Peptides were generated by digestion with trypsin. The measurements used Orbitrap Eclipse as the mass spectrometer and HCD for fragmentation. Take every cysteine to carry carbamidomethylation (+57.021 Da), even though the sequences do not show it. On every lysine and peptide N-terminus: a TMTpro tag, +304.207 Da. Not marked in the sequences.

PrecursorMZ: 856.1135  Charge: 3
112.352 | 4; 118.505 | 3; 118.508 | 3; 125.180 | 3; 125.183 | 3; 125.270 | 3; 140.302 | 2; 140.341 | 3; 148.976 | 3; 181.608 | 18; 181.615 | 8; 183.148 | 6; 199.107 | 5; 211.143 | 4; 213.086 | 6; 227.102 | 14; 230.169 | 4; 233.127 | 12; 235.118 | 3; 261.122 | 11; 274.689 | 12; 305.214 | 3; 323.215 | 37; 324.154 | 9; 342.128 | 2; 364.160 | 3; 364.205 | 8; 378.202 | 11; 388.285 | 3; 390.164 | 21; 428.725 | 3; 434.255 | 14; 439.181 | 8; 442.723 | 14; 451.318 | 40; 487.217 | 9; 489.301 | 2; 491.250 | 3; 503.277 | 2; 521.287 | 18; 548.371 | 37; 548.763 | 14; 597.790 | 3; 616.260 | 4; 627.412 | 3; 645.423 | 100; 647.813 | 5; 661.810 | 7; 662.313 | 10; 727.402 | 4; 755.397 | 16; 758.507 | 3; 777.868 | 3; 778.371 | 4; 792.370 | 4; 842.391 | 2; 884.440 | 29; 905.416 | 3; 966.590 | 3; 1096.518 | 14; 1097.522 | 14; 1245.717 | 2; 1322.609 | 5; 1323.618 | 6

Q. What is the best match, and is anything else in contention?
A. ESPHEPDPEPYEPIPPK
Posterior probability: 0.99

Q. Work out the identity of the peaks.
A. y1+ 451.318 | y2+ 548.371 | y2++ 274.689 | y3+ 645.423 | y3++ 323.215 | y4+ 758.507 | b1+ 434.255 | b2+ 521.287 | b4+ 755.397 | b4++ 378.202 | b5+ 884.440 | b5++ 442.723 | b6++ 491.250 | b7+ 1096.518 | b7++ 548.763 | b9+ 1322.609 | b9++ 661.810 | y3-H2O+ 627.412 | y6-H2O+ 966.590 | y10-NH3++ 727.402 | b2-H2O+ 503.277 | internal PI-CO 183.148 | internal EP-CO 199.107 | internal PI 211.143 | internal PD 213.086 | internal EP 227.102 | internal PY-CO 233.127 | internal PH 235.118 | internal PY 261.122 | internal PEP 324.154 | internal EPD 342.128 | internal PHE 364.160 | internal EPY 390.164 | internal EPDP 439.181 | internal PEPY 487.217 | internal PEPYE 616.260 | tag ion 305.214 | b9++ 13C 662.313 | b7+ 13C 1097.522 | b9+ 13C 1323.618

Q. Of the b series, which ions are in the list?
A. b1, b2, b4, b5, b6, b7 and b9.

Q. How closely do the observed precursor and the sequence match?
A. The calculated value is m/z 856.1155, and the resulting error is -2.4 ppm.

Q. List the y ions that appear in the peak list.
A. y1, y2, y3 and y4.